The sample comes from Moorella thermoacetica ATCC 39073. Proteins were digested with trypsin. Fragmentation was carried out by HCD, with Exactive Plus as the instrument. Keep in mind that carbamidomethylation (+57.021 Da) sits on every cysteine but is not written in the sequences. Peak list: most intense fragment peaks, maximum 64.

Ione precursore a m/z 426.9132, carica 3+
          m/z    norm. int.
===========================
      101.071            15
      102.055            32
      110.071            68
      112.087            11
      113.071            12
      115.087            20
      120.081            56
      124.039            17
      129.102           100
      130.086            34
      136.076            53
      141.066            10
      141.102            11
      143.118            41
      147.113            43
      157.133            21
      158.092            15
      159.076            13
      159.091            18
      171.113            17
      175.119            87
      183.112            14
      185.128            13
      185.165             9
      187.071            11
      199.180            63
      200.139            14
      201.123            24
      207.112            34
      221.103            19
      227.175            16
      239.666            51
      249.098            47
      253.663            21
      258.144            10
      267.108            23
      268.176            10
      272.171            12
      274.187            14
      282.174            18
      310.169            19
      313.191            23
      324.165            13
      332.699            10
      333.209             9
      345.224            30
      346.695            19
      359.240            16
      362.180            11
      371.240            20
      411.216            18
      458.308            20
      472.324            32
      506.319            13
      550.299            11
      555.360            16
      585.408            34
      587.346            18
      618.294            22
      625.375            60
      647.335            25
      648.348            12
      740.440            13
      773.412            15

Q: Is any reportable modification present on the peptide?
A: None.

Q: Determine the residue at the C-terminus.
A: Arginine, written R.

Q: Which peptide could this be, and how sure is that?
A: VRIHGEEIAVR
How sure: 99%
Also possible: none

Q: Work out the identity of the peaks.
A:
  102.06 immonium E
  110.07 immonium H
  112.09 immonium R-NH3
  120.08 b2-NH3++
  158.09 y1-NH3
  175.12 y1
  253.66 b4++
  274.19 y2
  282.17 b5++
  345.22 y3
  346.70 b6++
  411.22 b7++
  458.31 y4
  506.32 b4
  587.35 y5
  773.41 y7